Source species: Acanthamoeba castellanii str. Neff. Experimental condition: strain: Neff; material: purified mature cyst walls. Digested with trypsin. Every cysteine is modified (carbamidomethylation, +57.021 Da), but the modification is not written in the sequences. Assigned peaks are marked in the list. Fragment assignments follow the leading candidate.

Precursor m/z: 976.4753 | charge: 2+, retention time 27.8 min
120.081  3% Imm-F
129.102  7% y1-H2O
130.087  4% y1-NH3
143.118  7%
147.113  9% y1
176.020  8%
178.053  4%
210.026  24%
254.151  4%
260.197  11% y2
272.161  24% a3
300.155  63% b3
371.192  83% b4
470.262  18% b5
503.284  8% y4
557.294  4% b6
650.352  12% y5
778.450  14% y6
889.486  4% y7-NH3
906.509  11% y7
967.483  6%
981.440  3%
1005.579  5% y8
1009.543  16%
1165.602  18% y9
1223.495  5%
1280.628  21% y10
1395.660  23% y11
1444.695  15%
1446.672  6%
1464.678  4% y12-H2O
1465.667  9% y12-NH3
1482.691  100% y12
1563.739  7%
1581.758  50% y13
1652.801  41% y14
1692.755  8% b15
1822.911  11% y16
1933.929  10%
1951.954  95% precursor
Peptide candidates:
#1 (+42.01)-SGIAVSDDCVQKFNELK - high
Mods: acetylation on the N-terminus
Molecular formula: C83H134N22O30S
Monoisotopic mass: 1950.9357 Da
Error: +0.2 ppm
Matched intensity: 85%
Cleavages seen: 14 of 16
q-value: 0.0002
From protein: Actophorin, putative (ACA1_296340, L8HMC3)
Position in protein: 2-18
Protein's organism: Acanthamoeba castellanii
Residues whose order the peaks leave open: G2-I3, N14-E15